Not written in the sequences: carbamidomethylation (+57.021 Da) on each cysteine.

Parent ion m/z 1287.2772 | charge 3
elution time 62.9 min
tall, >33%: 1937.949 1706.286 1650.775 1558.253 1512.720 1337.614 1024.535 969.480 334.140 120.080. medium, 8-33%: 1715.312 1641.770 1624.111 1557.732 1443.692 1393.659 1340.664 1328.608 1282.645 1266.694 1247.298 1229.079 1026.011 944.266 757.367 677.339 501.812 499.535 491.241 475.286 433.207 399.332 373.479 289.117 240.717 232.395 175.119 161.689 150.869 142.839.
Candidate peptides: {"DAFVQGEDIVLSEENEFPTQVGDASGTPHLSVGCVR": "probable"}
PTMs: only the fixed ones | Formula: C165H255N45O60S | Theoretical neutral mass: 3858.8007 Da | Mass error: +2.4 ppm | Cleavages seen: 11 of 35 | Protein: USG-1 protein (usg, P08390) | Location: 263-298 | Order not fixed by the main ion series: D1-F3, Q5-V10, L11-E13, E14-F17, P18-V21, G22-D23, A24-T27, P28-L30, S31-V32, G33-V35
Fragment annotation: 334.140 b3 | 969.480 y19²⁺ | 1937.949 y19 | 120.080 immonium F | 1512.720 y15 | 1024.535 y9 | 677.339 y6 | 491.241 y4 | 433.207 b4 | 1340.664 y13 | 1393.659 y26²⁺ | 1229.079 y23²⁺ | 1328.608 y25-NH3²⁺ | 1641.770 y31-NH3²⁺ | 175.119 y1

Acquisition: The material is from Escherichia coli. Experimental condition: run type: fraction series; strain: K12; material: cells; treatment: photo-leucine labelling and in-cell UV crosslinking; dose: 0.75 mM photo-leucine; time: 22 h growth; medium: M9 minimal medium with 0.2% glucose; extract: membrane fraction, crosslinked peptides enriched by SCX and SEC; fraction: SCX20_SEC6. Protein cleavage by trypsin. Tandem mass spectra were obtained on Orbitrap Fusion Lumos.